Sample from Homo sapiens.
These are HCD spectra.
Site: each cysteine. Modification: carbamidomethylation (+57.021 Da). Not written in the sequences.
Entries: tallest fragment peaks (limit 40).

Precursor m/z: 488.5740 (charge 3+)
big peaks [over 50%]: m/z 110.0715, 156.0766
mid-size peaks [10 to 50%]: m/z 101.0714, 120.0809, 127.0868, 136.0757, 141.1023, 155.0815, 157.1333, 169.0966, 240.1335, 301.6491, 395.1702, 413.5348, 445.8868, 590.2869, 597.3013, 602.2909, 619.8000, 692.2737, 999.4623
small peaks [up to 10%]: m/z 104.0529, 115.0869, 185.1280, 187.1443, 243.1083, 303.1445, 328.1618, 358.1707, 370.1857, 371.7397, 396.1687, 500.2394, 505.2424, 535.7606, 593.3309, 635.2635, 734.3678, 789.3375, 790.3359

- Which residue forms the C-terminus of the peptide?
  Histidine, written H.

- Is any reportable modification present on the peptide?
  No modifications to list.

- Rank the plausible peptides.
  GAPPAAPYHPFTTH, probability 99%

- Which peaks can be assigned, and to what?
  y1 at 156.0766 | y3 at 358.1707 | y4 at 505.2424 | y5 at 602.2909 | y5++ at 301.6491 | y6++ at 370.1857 | y8 at 999.4623 | y8++ at 500.2394 | y9++ at 535.7606 | y11++ at 619.8000 | y11+++ at 413.5348 | y12+++ at 445.8868 | a2 at 101.0714 | int. AP-CO at 141.1023 | int. AP at 169.0966 | int. PAA at 240.1335 | int. PPAAPY at 597.3013 | imm. H at 110.0715 | imm. F at 120.0809 | imm. Y at 136.0757